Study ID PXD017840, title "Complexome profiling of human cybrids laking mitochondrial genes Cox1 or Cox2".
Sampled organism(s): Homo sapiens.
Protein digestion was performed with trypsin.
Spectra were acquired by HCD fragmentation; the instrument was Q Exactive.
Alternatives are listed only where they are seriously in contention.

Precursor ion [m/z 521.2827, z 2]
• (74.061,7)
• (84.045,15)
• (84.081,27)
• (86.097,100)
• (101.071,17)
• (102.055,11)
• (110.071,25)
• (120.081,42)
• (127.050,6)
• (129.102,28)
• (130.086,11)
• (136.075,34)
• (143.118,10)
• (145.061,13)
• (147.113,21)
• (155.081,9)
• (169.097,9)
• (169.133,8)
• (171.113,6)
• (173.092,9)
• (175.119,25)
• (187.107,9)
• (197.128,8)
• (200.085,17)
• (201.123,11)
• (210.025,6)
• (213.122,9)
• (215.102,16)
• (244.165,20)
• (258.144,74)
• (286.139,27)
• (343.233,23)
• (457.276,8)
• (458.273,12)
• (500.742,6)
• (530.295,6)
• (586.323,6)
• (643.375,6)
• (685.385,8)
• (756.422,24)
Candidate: D(+57.02)LAVENPVK
Reliability: tentative
Could also be: (+57.02)-DLAVENPVK - speculative
The peaks do not settle the modification site.
Assigned peaks under the best match:
* 84.045 = E-H2O immonium
* 84.081 = K-NH3 immonium
* 86.097 = L/I immonium
* 102.055 = E immonium
* 129.102 = y(1)-H2O
* 130.086 = y(1)-NH3
* 143.118 = int. AV-CO
* 145.061 = a(1)
* 147.113 = y(1)
* 169.133 = int. PV-CO
* 171.113 = int. AV
* 197.128 = int. PV
* 258.144 = a(2)
* 286.139 = b(2)
* 343.233 = y(3)
* 457.276 = y(4)
* 586.323 = y(5)
* 685.385 = y(6)
* 756.422 = y(7)